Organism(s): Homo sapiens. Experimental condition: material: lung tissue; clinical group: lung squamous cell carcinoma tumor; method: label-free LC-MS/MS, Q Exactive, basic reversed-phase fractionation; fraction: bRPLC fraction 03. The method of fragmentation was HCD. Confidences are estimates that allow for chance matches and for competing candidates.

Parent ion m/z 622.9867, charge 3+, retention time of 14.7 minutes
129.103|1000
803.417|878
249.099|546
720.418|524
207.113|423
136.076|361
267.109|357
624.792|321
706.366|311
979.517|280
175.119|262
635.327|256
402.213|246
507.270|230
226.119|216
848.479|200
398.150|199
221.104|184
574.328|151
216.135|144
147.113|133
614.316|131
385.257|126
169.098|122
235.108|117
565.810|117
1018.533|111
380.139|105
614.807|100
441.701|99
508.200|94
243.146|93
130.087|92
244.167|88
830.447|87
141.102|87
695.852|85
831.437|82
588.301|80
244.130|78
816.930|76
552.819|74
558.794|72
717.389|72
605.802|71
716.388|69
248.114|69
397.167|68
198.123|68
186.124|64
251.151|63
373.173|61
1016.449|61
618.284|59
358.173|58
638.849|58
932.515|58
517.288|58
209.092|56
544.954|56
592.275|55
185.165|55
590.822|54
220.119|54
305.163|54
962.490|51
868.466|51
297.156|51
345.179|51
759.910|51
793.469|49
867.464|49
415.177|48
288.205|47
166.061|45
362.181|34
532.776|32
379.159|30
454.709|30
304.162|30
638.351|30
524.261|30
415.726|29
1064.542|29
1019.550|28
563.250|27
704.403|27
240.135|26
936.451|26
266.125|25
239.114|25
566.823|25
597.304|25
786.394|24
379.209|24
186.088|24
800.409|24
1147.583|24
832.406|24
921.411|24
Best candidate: AYNKDKESKPAQGQFR
Confidence in the match: 0.99
PTMs: none; Intensity explained: 34%; Backbone bonds with an ion: 12 of 15; Source protein: Collagen alpha-1(XIV) chain (COL14A1, Q05707); Position in protein: 101-116; Taxon: Homo sapiens; Neutral mass: 1865.938 Da; Order taken from the database: A1-Y2, G13-F15
Assigned peaks: immonium Y at 136.076, y1 at 175.119, a2 at 207.113, b2 at 235.108, internal PAQ at 297.156, y2-NH3 at 305.163, internal KES at 345.179, internal NKD at 358.173, internal DKE at 373.173, y7++ at 402.213, y4 at 507.270, b9-NH3++ at 524.261, b9++ at 532.776, y14+++ at 544.954, b5 at 592.275, y5 at 635.327, y11++ at 638.351, y12++ at 695.852, y6 at 706.366, y13++ at 759.910, y7-NH3 at 786.394, y7 at 803.417, y14++ at 816.930, b8 at 936.451, y9 at 1018.533, b9 at 1064.542, y10 at 1147.583